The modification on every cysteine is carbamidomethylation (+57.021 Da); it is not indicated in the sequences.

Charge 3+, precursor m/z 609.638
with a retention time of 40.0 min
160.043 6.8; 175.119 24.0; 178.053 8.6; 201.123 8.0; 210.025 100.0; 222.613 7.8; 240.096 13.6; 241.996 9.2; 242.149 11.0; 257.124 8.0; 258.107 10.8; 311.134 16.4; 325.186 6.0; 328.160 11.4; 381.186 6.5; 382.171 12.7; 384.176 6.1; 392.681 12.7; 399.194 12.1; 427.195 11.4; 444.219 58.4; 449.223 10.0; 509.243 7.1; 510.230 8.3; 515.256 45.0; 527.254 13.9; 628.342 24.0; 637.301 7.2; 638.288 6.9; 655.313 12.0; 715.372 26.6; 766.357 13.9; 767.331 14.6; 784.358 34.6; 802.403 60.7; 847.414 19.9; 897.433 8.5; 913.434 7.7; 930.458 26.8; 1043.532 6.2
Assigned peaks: 802.403 -> y8, 444.219 -> y4, 515.256 -> y5, 784.358 -> b7, 930.458 -> y9, 715.372 -> y7, 175.119 -> y1, 628.342 -> y6, 311.134 -> b3-NH3, 767.331 -> b7-NH3, 527.254 -> b5, 240.096 -> b2-NH3, 382.171 -> b4-NH3, 399.194 -> b4, 655.313 -> b6, 427.195 -> y4-NH3, 328.160 -> b3, 242.149 -> int(LQ), 258.107 -> int(QE), 897.433 -> b8, 510.230 -> b5-NH3, 257.124 -> b2, 201.123 -> int(SL), 222.613 -> y4++, 913.434 -> y9-NH3, 637.301 -> b6-H2O, 509.243 -> b5-H2O, 638.288 -> b6-NH3, 381.186 -> b4-H2O, 1043.532 -> y10
Candidate peptides: {"QQAAQQELQSSLAPGDR": "secure, 99%"}
Modifications: none; Calculated mass: 1825.8919 Da; Neutral mass: 1825.892 Da; Residues the ladder does not order: P14-D16

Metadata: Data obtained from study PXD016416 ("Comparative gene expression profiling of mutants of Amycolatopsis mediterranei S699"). The material is from Amycolatopsis mediterranei S699. Sample conditions: material: cells. The proteins were cleaved with trypsin. Tandem mass spectra were obtained on Q Exactive.